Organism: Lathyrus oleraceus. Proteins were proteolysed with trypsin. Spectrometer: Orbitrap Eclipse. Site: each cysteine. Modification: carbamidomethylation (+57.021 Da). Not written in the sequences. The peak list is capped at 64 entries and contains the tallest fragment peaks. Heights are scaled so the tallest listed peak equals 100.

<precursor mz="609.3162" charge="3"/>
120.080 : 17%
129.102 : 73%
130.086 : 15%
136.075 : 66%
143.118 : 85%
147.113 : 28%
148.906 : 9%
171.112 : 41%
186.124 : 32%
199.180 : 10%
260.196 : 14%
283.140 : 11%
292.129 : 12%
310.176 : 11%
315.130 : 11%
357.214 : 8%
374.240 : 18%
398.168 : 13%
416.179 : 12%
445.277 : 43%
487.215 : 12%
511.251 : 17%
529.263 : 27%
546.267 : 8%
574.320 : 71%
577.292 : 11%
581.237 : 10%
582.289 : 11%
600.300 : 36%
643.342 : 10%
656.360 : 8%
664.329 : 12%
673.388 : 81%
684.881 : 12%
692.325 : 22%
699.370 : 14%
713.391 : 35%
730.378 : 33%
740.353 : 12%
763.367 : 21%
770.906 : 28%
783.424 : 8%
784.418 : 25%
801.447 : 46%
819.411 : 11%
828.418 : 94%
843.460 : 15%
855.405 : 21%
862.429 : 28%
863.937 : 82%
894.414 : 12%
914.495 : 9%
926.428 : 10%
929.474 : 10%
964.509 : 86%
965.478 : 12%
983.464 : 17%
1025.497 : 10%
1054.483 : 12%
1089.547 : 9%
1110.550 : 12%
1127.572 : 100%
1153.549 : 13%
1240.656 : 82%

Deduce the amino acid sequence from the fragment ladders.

The precursor ion (m/z 609.3162, charge 3+) has a neutral mass of 1824.927 Da.

y series, read from the C-terminus, starting from water plus a proton (19.018):
y1 147.113: +128.095 = K
y2 260.196: +113.083 = L/I
y3 374.240: +114.044 = N
y4 445.277: +71.037 = A
y5 574.320: +129.043 = E
y6 673.388: +99.068 = V
y7 801.447: +128.059 = Q
y8 964.509: +163.062 = Y
y9 1127.572: +163.063 = Y
y10 1240.656: +113.084 = L/I
The gap from the last y ion to the whole peptide (MH+) is 585.28, which corresponds to a gap (residues unknown)

Start at 1.007 (a proton) and follow the b series from the N-terminus:
b2 171.112: +170.105 = a gap that fits A + V, or G + L/I (order open)
b(n) 699.370: +528.258 = a gap (residues unknown)
b(n) 862.429: +163.059 = Y
b(n) 1025.497: +163.068 = Y
b(n) 1153.549: +128.052 = Q

Joining the ladders at b 171.112 and y 1240.656: 415.17 = a gap (residues unknown)

So far the sequence reads (170.105 Da)(415.17 Da)LYYQVEANLK, with masses in place of the unread parts. Each L may be isoleucine.

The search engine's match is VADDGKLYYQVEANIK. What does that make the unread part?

VA weighs 170.106, for the gap of 170.105.
DDGK weighs 415.170, for the gap of 415.17.
Calculated mass 1824.926 Da; observed 1824.927 Da.

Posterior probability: 99%
Fragment assignments: 147.113 -> y1 | 260.196 -> y2 | 374.240 -> y3 | 445.277 -> y4 | 574.320 -> y5 | 673.388 -> y6 | 801.447 -> y7 | 964.509 -> y8 | 1127.572 -> y9 | 1240.656 -> y10 | 684.881 -> y11 2+ | 713.391 -> y12 2+ | 770.906 -> y13 2+ | 828.418 -> y14 2+ | 863.937 -> y15 2+ | 171.112 -> b2 | 699.370 -> b7 | 862.429 -> b8 | 1025.497 -> b9 | 1153.549 -> b10 | 129.102 -> y1-H2O | 130.086 -> y1-NH3 | 357.214 -> y3-NH3 | 656.360 -> y6-NH3 | 784.418 -> y7-NH3 | 1110.550 -> y9-NH3 | 819.411 -> y14-H2O 2+ | 143.118 -> a2 | 186.124 -> int GK | 292.129 -> int YQ | 315.130 -> int EAN | 416.179 -> int DDGK | 136.075 -> imm(Y)